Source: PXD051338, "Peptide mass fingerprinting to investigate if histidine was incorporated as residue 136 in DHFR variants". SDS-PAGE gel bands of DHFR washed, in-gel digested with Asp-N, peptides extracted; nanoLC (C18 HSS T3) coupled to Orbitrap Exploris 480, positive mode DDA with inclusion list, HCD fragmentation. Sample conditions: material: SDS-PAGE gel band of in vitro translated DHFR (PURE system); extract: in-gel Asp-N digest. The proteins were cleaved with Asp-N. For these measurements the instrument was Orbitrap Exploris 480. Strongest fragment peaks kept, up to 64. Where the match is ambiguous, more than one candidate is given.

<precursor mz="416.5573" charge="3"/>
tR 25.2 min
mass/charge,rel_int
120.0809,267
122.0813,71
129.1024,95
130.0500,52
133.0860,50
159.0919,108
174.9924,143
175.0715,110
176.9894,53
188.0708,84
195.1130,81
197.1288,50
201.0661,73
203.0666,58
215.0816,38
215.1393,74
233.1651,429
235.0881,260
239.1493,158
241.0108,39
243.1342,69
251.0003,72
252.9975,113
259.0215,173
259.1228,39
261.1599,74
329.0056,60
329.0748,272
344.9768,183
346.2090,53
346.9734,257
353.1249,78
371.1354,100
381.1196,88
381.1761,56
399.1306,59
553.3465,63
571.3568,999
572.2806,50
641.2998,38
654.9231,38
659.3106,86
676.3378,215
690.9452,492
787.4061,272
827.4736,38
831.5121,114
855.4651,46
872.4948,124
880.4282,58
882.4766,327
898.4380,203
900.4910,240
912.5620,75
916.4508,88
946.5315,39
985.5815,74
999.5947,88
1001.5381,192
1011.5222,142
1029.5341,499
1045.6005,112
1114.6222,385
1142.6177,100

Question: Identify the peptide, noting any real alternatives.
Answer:
- DSVRNSKIEIS: 99%

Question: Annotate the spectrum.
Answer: 175.0715 = a2, 203.0666 = b2, 572.2806 = b5, 641.2998 = b6-H2O, 659.3106 = b6, 787.4061 = b7, 872.4948 = a8, 882.4766 = b8-H2O, 900.4910 = b8, 946.5315 = y8, 1001.5381 = a9, 1011.5222 = b9-H2O, 1029.5341 = b9, 1045.6005 = y9, 1114.6222 = y10-H2O, 1142.6177 = b10